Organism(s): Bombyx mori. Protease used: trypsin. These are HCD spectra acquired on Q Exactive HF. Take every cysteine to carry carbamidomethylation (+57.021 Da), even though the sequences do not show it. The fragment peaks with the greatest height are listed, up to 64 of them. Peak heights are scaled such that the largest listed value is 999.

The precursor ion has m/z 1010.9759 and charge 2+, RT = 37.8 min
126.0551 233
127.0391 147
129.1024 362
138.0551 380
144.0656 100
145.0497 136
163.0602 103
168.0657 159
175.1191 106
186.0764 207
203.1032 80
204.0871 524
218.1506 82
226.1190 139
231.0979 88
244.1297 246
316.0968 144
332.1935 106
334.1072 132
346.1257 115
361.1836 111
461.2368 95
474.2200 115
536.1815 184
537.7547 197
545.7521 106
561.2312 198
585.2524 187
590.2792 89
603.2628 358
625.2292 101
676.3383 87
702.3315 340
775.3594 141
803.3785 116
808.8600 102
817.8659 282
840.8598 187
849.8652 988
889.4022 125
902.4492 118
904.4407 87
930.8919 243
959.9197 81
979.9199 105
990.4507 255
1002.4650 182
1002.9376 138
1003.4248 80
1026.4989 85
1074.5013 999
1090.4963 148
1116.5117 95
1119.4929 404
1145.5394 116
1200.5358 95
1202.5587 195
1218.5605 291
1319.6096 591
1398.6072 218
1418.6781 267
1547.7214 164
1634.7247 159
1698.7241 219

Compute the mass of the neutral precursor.
By the relation M = (m/z − 1.00728) × 2, M is 2019.937 Da.

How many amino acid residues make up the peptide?
18 residues.

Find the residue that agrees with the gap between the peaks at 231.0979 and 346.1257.
The two peaks differ by 115.0278; this matches aspartate (D), residue mass 115.0269.

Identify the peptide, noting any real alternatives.
TEDKEVTVETNGQEENAK - 99%

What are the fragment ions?
y(1)-H2O (129.1024), a(2) (203.1032), y(2) (218.1506), b(2) (231.0979), y(3) (332.1935), b(3) (346.1257), y(4) (461.2368), b(4) (474.2200), b(5)-H2O (585.2524), y(5) (590.2792), b(5) (603.2628), b(6) (702.3315), y(7) (775.3594), b(7) (803.3785), y(8) (889.4022), b(8) (902.4492), y(9) (990.4507), precursor-NH3(2+) (1002.4650), y(10) (1119.4929), y(11) (1218.5605), y(12) (1319.6096), y(13) (1418.6781), y(14) (1547.7214)

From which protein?
La protein homolog (A0A8R1WIK7), residues 2 to 19.